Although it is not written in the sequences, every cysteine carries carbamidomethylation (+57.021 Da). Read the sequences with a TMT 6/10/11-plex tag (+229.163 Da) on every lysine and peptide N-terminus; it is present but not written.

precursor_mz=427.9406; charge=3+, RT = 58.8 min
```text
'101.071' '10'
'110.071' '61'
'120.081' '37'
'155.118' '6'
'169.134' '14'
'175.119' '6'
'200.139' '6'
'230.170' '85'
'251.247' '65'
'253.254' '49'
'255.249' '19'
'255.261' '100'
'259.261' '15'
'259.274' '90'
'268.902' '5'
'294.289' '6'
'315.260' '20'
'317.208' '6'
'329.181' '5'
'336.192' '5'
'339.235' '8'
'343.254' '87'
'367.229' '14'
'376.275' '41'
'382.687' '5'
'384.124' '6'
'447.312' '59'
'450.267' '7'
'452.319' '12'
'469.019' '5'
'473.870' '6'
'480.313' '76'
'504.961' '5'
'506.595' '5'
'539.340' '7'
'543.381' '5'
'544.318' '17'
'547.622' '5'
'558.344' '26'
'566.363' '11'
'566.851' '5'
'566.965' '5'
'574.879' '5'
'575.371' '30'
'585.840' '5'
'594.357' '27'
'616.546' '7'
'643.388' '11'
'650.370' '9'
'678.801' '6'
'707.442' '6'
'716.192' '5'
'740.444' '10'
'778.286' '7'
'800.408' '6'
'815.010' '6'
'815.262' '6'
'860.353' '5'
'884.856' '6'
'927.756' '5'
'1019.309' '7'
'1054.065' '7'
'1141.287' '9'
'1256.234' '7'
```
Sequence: LHNLQAK
Match confidence: 0.98
Molecular formula: C52[13C]8H102N14[15N]2O14; Monoisotopic mass: 1280.7971 Da; Mass error: +2.3 ppm; Explained intensity: 45%; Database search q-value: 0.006; Source protein: Vinculin (MGAL_10B058989, A0A8B6BJ49); Location: 472-478; Organism: Mytilus galloprovincialis; Measured neutral mass: 1280.800 Da
Assignments:
101.071 immonium Q
110.071 immonium H
230.170 tag ion
315.260 a1
343.254 b1
376.275 y1
447.312 y2
452.319 a2
480.313 b2
558.344 y3-17
566.363 a3
575.371 y3
594.357 b3
707.442 b4

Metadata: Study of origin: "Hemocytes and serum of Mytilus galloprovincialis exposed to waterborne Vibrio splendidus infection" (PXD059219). Species: Mytilus galloprovincialis. Enzyme: trypsin. Tandem mass spectra were obtained on LTQ Orbitrap Elite.